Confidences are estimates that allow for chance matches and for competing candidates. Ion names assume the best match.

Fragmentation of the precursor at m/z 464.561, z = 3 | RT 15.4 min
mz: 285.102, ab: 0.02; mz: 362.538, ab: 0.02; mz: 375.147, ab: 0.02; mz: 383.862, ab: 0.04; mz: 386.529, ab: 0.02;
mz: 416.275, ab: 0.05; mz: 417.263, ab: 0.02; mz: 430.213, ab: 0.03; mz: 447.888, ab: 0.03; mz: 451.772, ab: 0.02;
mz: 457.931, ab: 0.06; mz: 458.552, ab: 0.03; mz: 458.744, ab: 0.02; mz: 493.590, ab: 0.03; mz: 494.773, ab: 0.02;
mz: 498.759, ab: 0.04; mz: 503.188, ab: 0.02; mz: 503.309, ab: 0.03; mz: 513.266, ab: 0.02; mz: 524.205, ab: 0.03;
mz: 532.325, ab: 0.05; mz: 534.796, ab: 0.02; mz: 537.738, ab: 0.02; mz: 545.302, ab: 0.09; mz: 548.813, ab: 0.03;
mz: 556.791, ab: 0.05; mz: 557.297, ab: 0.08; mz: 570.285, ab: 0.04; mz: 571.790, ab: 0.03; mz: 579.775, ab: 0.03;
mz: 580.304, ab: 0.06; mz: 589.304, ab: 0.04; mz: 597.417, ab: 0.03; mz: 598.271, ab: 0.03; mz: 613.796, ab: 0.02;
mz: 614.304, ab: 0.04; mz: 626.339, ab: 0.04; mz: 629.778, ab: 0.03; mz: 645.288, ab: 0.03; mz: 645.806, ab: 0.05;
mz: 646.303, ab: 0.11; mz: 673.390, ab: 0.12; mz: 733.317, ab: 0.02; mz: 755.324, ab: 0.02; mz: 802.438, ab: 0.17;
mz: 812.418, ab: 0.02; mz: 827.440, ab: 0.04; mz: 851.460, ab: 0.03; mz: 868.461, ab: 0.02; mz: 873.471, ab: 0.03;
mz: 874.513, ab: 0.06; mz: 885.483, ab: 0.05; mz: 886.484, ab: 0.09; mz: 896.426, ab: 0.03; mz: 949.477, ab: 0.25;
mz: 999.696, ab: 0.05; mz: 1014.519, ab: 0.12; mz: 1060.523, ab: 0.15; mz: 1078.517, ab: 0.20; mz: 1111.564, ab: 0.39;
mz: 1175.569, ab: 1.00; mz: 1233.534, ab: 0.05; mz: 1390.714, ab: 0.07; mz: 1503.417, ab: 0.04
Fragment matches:
545.302	y4
673.390	y5 +K
802.438	y6 +E
949.477	y7 +M[+15.9949]
1078.517	y8 +E
1175.569	y9 +P
645.806	y10 2+ +D
1014.519	y8-CH4SO
1111.564	y9-CH4SO
579.775	y9-NH3 2+
458.552	prec-H2O 3+
Best hit: TDPEM[+15.9949]EKELQR
Conf.: 90%
Other candidates: none found
Modified residues: oxidation on M5 | Formula: C56H94N16O23S | Theoretical neutral mass: 1390.6398 Da | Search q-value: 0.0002 | Source protein: Periplakin (PPL, O60437) | Observed mass: 1390.661 Da | Residues the ladder does not order: E8-R11

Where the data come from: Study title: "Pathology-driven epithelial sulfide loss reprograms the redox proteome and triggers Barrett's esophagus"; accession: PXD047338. In terms of species, the sample is from Homo sapiens. The study examines protein persulfidation and total proteome changes in esophageal epithelium across healthy squamous, reflux-exposed (GERD) and metaplastic (Barrett's esophagus) tissue from patients. Experimental models altering hydrogen sulfide levels are also used. Sample conditions: material: esophageal biopsy. Protease used: trypsin. Acquisition was done on timsTOF Pro 2.